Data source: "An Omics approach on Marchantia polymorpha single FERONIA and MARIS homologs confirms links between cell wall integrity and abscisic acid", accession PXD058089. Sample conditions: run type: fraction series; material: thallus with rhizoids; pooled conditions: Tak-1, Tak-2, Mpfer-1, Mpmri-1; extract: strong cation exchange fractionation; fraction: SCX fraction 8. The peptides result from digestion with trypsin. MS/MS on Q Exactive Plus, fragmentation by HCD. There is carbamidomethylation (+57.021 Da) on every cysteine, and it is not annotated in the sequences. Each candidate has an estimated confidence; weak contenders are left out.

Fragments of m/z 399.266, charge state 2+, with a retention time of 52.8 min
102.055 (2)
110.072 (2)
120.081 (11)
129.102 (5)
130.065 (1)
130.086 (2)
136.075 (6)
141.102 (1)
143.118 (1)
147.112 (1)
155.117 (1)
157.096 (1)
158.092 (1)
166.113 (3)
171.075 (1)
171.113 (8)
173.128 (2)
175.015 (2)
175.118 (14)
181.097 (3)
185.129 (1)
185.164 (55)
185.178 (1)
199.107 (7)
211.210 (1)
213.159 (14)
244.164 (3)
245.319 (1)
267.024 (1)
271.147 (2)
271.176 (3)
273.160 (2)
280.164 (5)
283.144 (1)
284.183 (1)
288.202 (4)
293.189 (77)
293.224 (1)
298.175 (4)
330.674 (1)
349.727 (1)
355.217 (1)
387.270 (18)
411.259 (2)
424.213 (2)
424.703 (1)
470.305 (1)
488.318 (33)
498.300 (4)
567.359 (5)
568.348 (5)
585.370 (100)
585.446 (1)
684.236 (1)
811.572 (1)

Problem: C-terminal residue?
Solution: R (arginine).

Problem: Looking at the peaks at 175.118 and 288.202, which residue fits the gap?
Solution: Subtraction gives 113.084, which matches the residue mass of leucine or isoleucine (L/I) (113.084).

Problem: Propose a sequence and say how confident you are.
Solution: VLPTVIR (confidence 0.99)

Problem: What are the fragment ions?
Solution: 175.118: y1; 288.202: y2; 387.270: y3; 488.318: y4; 585.370: y5; 293.189: y5^2+; 349.727: y6^2+; 213.159: b2; 411.259: b4; 158.092: y1-NH3; 271.176: y2-NH3; 470.305: y4-H2O; 567.359: y5-H2O; 568.348: y5-NH3; 284.183: y5-H2O^2+; 185.164: a2; 171.113: int(PT-CO); 181.097: int(PT-H2O); 199.107: int(PT); 280.164: int(PTV-H2O); 298.175: int(PTV)

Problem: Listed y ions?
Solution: y1, y2, y3, y4, y5 and y6.

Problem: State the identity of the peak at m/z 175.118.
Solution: The peak at m/z 175.118 is assigned to y1, which represents the last residue (R), charge 1+.

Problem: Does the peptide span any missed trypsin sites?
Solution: None.

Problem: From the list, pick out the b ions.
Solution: b2 and b4.